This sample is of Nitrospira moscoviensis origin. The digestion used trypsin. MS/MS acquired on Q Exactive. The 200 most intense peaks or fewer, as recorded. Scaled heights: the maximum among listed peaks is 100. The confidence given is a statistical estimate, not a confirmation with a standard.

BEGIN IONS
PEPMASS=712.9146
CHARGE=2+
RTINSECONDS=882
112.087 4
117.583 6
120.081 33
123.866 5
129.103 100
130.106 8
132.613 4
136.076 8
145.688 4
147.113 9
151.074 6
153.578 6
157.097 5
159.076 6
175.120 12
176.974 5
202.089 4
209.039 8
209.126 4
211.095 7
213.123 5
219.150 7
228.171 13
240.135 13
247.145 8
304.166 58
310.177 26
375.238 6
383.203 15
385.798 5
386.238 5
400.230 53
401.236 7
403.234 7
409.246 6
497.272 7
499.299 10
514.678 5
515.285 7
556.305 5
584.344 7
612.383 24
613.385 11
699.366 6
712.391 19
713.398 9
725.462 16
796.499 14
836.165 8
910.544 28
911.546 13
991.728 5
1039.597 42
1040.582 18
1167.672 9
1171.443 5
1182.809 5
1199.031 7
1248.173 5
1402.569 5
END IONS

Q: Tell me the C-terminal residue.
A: Arginine (R)

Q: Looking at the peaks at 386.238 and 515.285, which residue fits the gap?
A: Subtraction gives 129.047, which matches the residue mass of glutamate (E) (129.043).

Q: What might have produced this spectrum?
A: GTVKENAILVPQR (99%)

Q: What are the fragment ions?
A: 175.120: y1, 400.230: y3, 499.299: y4, 612.383: y5, 725.462: y6, 796.499: y7, 910.544: y8, 1039.597: y9, 1167.672: y10, 584.344: y10^2+, 159.076: b2, 386.238: b4, 515.285: b5, 383.203: y3-NH3, 240.135: b3-H2O, 497.272: b5-H2O, 112.087: imm R-NH3, 401.236: y3 13C, 613.385: y5 13C, 911.546: y8 13C